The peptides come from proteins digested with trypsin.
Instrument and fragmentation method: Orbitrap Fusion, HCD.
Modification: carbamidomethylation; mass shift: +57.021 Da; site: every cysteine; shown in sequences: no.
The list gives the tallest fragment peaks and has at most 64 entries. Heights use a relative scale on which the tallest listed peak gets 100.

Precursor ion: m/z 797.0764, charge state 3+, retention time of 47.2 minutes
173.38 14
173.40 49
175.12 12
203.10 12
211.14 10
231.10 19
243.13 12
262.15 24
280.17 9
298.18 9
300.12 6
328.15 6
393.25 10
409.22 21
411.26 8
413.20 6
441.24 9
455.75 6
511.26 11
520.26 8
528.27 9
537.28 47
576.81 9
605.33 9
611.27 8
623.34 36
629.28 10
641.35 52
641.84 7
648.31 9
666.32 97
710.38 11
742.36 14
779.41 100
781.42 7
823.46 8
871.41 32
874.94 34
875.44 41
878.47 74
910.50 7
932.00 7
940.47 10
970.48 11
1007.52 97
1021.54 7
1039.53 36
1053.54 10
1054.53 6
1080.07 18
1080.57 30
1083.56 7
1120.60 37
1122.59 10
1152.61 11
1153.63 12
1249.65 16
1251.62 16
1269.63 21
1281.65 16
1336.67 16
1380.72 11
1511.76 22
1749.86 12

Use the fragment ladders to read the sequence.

The 3+ precursor at m/z 797.0764 corresponds to a neutral mass of 2388.207 Da.

y series, read from the C-terminus, beginning at water plus a proton (19.018):
y1 175.12: +156.10 = R
y2 262.15: +87.03 = S
y3 409.22: +147.07 = F
y4 537.28: +128.06 = Q
y5 666.32: +129.04 = E
y6 779.41: +113.09 = L/I
y7 878.47: +99.06 = V
y8 1007.52: +129.05 = E
y9 1120.60: +113.08 = L/I
y10 1249.65: +129.05 = E
y11 1336.67: +87.02 = S
Going from the last y ion to the whole peptide (MH+): 1052.54 = a gap of unknown composition

b ions in order from the N-terminus, measured from a proton (1.007):
b2 231.10: +230.09 = possibly E + T, or M + V
b3 328.15: +97.05 = P
b4 441.24: +113.09 = L/I
b5 528.27: +87.03 = S
b6 641.35: +113.08 = L/I
b? 940.47: +299.12 = a gap of unknown composition
b? 1053.54: +113.07 = L/I
b? 1269.63: +216.09 = possibly D + T, or E + S
b? 1511.76: +242.13 = possibly E + L/I, or K + N

Putting the steps together: (230.09 Da)PLSL(299.12 Da)LSELEVLEQFSR. This is not a full sequence. Leu and Ile weigh the same, so both are written L.

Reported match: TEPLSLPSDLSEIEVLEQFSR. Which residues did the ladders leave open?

230.09 = TE (calculated 230.090)
299.12 = PSD (calculated 299.112)
Calculated mass 2388.206 Da; observed 2388.207 Da.

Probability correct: 0.99
Assignments:
y(1) 175.12
y(2) 262.15
y(3) 409.22
y(4) 537.28
y(5) 666.32
y(6) 779.41
y(7) 878.47
y(8) 1007.52
y(9) 1120.60
y(10) 1249.65
y(11) 1336.67
y(15)²⁺ 874.94
y(19)²⁺ 1080.07
b(2) 231.10
b(3) 328.15
b(4) 441.24
b(5) 528.27
b(6) 641.35
b(9) 940.47
b(10) 1053.54
b(12) 1269.63
b(14) 1511.76
y(5)-H2O 648.31
b(6)-H2O 623.34
b(12)-H2O 1251.62
a(2) 203.10
int PL 211.14
int EI 243.13
int PLS-H2O 280.17
int PLS 298.18
int PSD 300.12
int PLSL 411.26
int LPSD 413.20
int PSDLSE 629.28
y(15)²⁺+i 875.44
y(19)²⁺+i 1080.57